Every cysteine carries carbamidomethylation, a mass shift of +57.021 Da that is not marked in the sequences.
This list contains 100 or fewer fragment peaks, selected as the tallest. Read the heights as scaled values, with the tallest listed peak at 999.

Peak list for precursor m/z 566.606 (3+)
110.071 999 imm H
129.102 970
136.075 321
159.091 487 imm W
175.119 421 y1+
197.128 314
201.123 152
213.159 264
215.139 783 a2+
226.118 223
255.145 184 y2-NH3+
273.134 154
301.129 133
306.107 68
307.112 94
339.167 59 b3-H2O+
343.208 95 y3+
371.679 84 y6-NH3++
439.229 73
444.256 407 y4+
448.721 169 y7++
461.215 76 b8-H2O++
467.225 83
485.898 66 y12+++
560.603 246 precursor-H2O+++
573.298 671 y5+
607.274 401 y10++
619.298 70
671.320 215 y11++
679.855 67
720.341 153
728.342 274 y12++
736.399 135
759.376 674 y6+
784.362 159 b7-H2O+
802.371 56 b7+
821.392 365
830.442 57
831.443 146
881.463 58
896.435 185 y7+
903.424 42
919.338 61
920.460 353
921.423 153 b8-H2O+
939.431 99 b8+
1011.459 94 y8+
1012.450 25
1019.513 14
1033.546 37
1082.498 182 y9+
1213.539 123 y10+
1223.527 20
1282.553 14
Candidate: EINKMADHWETAPR [99%]
PTMs: none | Theoretical neutral mass: 1696.7991 Da | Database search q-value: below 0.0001 | Neutral mass: 1696.796 Da | Order not fixed by the main ion series: E1-I2, A12-P13

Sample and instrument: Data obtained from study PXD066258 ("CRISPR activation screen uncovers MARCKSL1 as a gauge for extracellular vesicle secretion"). Sample source (organism): Homo sapiens. Digestion: trypsin. Which fragmentation method? HCD.